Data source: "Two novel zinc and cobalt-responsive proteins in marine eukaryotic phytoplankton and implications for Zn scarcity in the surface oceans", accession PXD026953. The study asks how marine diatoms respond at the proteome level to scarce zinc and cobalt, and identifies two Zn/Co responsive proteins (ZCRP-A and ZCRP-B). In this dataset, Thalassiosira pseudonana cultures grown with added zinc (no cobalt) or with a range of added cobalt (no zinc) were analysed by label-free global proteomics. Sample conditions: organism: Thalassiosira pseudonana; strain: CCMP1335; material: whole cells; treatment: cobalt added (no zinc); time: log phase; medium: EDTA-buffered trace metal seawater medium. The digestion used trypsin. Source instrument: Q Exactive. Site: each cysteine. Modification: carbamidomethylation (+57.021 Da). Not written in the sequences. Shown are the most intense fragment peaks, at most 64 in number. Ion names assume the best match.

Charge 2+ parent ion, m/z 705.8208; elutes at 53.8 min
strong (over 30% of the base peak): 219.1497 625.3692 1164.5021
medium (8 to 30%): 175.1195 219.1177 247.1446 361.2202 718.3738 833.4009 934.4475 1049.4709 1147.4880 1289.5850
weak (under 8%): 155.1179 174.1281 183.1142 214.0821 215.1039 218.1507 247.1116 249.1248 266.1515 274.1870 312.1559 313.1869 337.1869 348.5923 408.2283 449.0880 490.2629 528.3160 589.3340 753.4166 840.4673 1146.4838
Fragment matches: 175.12 is y1, 274.19 is y2, 361.22 is y3, 490.26 is y4, 589.33 is y5, 718.37 is y6, 833.40 is y7, 934.45 is y8, 1049.47 is y9, 1164.50 is y10, 247.14 is b2, 1146.48 is y10-18, 219.15 is a2, 215.10 is internal-VD
Putative peptide: FVDDTDEVESVR, confident
Mods: none
Calculated monoisotopic mass: 1409.6311 Da
Mass error: -2.8 ppm
Share of listed intensity explained: 70%
Backbone bonds with an ion: 10 of 11
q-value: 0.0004
Order taken from the database: F1-V2